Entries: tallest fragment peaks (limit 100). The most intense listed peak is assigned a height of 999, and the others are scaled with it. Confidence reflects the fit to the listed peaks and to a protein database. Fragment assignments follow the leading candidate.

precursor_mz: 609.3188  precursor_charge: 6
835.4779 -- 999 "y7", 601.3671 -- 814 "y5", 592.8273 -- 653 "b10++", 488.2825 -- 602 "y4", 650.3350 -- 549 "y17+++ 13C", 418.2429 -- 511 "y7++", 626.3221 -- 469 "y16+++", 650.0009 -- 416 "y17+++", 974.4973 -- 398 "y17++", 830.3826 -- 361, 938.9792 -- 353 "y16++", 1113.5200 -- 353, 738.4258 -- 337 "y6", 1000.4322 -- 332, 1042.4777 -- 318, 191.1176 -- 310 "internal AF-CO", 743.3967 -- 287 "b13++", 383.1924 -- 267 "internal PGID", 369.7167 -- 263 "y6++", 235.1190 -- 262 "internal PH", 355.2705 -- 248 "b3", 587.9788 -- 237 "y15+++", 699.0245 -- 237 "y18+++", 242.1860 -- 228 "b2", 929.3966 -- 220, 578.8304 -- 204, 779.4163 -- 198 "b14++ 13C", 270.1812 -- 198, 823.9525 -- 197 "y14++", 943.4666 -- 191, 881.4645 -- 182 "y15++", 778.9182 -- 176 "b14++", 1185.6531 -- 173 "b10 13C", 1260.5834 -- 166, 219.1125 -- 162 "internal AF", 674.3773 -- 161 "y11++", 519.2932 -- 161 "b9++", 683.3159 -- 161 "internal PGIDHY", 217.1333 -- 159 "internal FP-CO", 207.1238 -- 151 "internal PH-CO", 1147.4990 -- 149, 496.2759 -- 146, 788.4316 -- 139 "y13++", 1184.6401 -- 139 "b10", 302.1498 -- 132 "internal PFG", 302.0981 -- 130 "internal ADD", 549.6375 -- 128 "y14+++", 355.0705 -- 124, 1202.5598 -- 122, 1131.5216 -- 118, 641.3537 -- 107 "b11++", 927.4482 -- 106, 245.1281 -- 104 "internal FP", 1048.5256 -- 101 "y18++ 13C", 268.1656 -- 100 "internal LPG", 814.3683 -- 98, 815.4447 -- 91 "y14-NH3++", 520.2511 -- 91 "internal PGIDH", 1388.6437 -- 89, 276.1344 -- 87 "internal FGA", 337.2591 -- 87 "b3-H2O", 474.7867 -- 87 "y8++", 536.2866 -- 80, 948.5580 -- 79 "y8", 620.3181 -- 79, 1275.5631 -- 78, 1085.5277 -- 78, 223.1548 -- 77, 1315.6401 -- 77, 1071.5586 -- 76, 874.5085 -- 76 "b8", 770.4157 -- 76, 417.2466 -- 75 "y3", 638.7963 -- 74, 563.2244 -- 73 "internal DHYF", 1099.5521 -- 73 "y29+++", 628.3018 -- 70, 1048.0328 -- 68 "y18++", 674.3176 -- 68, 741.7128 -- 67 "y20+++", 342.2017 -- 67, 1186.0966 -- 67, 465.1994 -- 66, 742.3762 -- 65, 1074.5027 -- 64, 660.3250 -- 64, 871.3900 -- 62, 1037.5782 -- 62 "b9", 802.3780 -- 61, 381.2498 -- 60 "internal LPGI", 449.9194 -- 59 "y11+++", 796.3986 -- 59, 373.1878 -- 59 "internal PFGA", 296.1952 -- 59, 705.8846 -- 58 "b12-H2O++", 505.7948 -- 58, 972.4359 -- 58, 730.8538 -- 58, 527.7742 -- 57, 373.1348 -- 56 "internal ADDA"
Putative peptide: LKLPGIDHYFPFGAFADDALDRNELPHIALER (0.99)
PTMs: none; Molecular formula: C169H252N44O47; Calculated mass: 3649.8682 Da; Intensity explained: 72%; Bonds covered: 21 of 31; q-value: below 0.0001; Protein's organism: Chlorobaculum tepidum; Precursor neutral mass: 3649.869 Da; Order not fixed by the main ion series: L1-K2, P4-H8, L20-D21, R22-E24, L30-R32

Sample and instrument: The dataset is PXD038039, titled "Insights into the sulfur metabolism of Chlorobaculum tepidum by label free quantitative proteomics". Material from Chlorobaculum tepidum TLS was analysed. Recorded for this sample: material: whole cell lysate; time: 40 hours post incubation. Proteolysis was carried out with trypsin. Tandem mass spectra were obtained by HCD.